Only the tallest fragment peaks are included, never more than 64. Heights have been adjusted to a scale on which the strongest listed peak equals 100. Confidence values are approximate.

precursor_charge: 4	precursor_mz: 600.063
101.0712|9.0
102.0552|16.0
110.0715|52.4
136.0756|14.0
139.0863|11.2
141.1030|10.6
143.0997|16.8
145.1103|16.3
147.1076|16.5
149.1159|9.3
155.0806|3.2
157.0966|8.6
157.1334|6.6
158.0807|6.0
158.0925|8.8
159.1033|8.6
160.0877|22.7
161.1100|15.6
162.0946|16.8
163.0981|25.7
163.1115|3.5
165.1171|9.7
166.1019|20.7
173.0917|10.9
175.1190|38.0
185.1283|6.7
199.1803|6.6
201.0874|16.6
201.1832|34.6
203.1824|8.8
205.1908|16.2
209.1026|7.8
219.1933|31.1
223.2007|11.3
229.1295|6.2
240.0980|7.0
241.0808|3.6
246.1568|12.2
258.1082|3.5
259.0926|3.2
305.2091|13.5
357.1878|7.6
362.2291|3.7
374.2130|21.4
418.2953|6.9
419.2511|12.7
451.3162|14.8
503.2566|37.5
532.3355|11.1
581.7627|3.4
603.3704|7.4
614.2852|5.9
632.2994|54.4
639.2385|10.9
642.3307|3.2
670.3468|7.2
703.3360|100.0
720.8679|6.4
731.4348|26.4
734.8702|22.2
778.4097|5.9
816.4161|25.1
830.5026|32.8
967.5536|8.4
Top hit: [+304.2054]-GGIAQVHAEN[+0.9840]GEIIAEEQAR
Chance of being right: 0.90
Next best: nothing close
Calculated mass: 2396.2239 Da
Intensity explained: 60%
Cleavages seen: 16 of 19
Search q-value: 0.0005
Order taken from the database: A8-G11
Peak identities:
y_1: 175.1190
y_2: 246.1568
y_3: 374.2130
y_4: 503.2566
y_5: 632.2994
y_6: 703.3360
y_7: 816.4161
b_1: 362.2291
b_2: 419.2511
b_3: 532.3355
b_4: 603.3704
b_5: 731.4348
b_6: 830.5026
b_7: 967.5536
b_11(2+): 670.3468
b_12(2+): 734.8702
y_1-17: 158.0925
y_2-17: 229.1295
y_3-17: 357.1878
y_5-18: 614.2852
internal-IA-28: 157.1334
internal-AE-28: 173.0917
internal-IA: 185.1283
internal-AE: 201.0874
internal-HA: 209.1026
internal-EQ-18: 240.0980
internal-EE-18: 241.0808
internal-EQ: 258.1082
internal-EE: 259.0926
imm(Q): 101.0712
imm(E): 102.0552
imm(H): 110.0715
intact tag: 305.2091

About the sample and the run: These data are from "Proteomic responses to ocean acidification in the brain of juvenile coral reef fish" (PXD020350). Sample species: Acanthochromis polyacanthus. The study examines how elevated CO2 (short-term, long-term developmental and inter-generational exposure) affects the brain proteome of 5-week-old juvenile spiny damselfish whose parents were either behaviourally sensitive or tolerant to elevated CO2. Pools of three brains per treatment and parental phenotype were labelled with iTRAQ 8-plex, giving two experiments (two family lines) each mixing four CO2 treatments for two parental phenotypes. Recorded for this sample: material: whole brain; time: juvenile, 5 weeks old; extract: protein, tryptic peptides, SCX fractionated; mixed channels: control and elevated CO2 (short-term, long-term, inter-generational) for sensitive and tolerant parental phenotypes. Protease for the digest: trypsin. Source instrument: Q Exactive HF.